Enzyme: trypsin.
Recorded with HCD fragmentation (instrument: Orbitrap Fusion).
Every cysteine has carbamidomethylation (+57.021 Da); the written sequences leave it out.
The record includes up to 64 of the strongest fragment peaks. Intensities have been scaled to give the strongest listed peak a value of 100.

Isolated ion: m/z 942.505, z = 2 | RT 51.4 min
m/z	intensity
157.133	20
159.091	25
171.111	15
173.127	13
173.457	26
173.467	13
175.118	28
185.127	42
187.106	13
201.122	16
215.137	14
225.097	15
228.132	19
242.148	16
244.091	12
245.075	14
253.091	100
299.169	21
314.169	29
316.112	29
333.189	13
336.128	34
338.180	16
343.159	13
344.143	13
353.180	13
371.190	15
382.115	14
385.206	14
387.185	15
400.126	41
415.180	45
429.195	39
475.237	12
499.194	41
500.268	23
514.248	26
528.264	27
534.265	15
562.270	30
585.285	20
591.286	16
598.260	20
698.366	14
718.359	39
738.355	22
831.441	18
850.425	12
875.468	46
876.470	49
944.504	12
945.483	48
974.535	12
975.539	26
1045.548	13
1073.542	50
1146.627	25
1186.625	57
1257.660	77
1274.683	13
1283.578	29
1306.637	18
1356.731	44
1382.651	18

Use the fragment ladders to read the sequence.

From precursor m/z 942.505 and charge 2+, the neutral mass comes to 1882.995 Da.

For the y series, read from the C-terminus and start from water plus a proton (19.018):
y1 175.118: +156.100 = R
y2 338.180: +163.062 = Y
y3 475.237: +137.057 = H
y4 562.270: +87.033 = S
y(n) 718.359: +156.089 = possibly R, or G + V
y(n) 831.441: +113.082 = L/I
y(n) 945.483: +114.042 = N
y(n) 1073.542: +128.059 = Q
y(n) 1186.625: +113.083 = L/I
y(n) 1257.660: +71.035 = A
y(n) 1356.731: +99.071 = V
The gap from the last y ion to the whole peptide (MH+) is 527.27, which corresponds to a gap of unknown composition

b series (read from the N-terminus; start 1.007, a proton):
b2 185.127: +184.120 = possibly A + L/I
b3 314.169: +129.042 = E
b4 429.195: +115.026 = D
b5 528.264: +99.069 = V
b7 698.366: +170.102 = possibly A + V, or G + L/I

Together the steps give {184.120}EDVVALQNL{156.089}SHYR, with each open stretch written as its mass. Each L may be isoleucine.

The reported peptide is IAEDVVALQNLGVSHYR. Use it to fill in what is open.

IA accounts for the 184.120 gap (calc. 184.121).
GV accounts for the 156.089 gap (calc. 156.090).
Peptide mass: 1882.990 Da (calculated).

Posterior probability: 0.99
Assigned peaks: 175.12 (y1) | 338.18 (y2) | 475.24 (y3) | 562.27 (y4) | 718.36 (y6) | 831.44 (y7) | 945.48 (y8) | 1073.54 (y9) | 1186.63 (y10) | 1257.66 (y11) | 1356.73 (y12) | 185.13 (b2) | 314.17 (b3) | 429.20 (b4) | 528.26 (b5) | 698.37 (b7) | 157.13 (a2) | 500.27 (a5) | 316.11 (int(AED)) | 344.14 (int(EDV)) | 385.21 (int(DVVA)) | 415.18 (int(AEDV))
Likely co-fragmented peptide: DHM[Oxidation]VVTSELDFGNSWK, charge 2, m/z 940.93; its peaks: 253.09 (b2) | 333.19 (y2) | 400.13 (b3) | 499.19 (b4) | 534.27 (y4) | 591.29 (y5) | 598.26 (b5) | 738.36 (y6) | 1283.58 (y11) | 1382.65 (y12)